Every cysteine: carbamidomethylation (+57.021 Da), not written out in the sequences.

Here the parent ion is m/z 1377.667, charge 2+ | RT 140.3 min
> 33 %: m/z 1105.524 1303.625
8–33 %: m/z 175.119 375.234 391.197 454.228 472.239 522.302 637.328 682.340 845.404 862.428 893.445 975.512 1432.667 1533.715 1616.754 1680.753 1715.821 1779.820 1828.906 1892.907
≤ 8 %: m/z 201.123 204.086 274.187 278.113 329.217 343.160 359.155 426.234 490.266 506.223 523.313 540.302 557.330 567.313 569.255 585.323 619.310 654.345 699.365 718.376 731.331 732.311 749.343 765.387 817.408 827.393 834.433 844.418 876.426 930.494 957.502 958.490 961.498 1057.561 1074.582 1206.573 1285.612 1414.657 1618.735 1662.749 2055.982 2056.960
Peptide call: LSGVDLNYLVM[Oxidation]TEPTPDQQDFTVR - 99%
Modified residues: oxidation on M11 | Calculated mass: 2753.3218 Da | Matched intensity: 87% | Stretches of unproven order: L1-S2, G3-D5, P16-D17
Annotation:
mz,ion
175.119,y1
201.123,b2
274.187,y2
278.113,NY internal
343.160,DLN internal
359.155,SGVD internal
375.234,y3
391.197,LNY internal
454.228,b5-H2O
472.239,b5
490.266,NYLV internal
506.223,DLNY internal
522.302,y4
557.330,a6
567.313,b6-H2O
585.323,b6
637.328,y5
682.340,b7-NH3
699.365,b7
765.387,y6
834.433,a8
844.418,b8-H2O
845.404,b8-NH3
862.428,b8
876.426,y7-NH3
893.445,y7
957.502,b9-H2O
958.490,b9-NH3
975.512,b9
1057.561,b10-NH3
1074.582,b10
1105.524,y9
1206.573,y10
1285.612,y11-H2O
1303.625,y11
1414.657,y12-H2O
1432.667,y12
1533.715,y13
1616.754,y14-CH4SO
1662.749,y14-H2O
1680.753,y14
1715.821,y15-CH4SO
1779.820,y15
1828.906,y16-CH4SO
1892.907,y16
2055.982,y17

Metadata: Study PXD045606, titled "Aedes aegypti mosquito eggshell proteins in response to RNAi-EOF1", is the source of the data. The specimen is from Aedes aegypti aegypti. Aedes aegypti females were injected with dsRNA against eggshell organizing factor 1 (EOF1) or a firefly luciferase control, then blood fed. Eggshells from mature follicles were isolated and their proteins compared by proteomics to find proteins changed by EOF1 knockdown. Recorded for this sample: material: eggshell from mature ovarian follicles; extract: 6 M guanidine hydrochloride extraction, gel band; time: 4 days after blood meal. Peptides were generated by digestion with trypsin. The data come from Q Exactive Plus.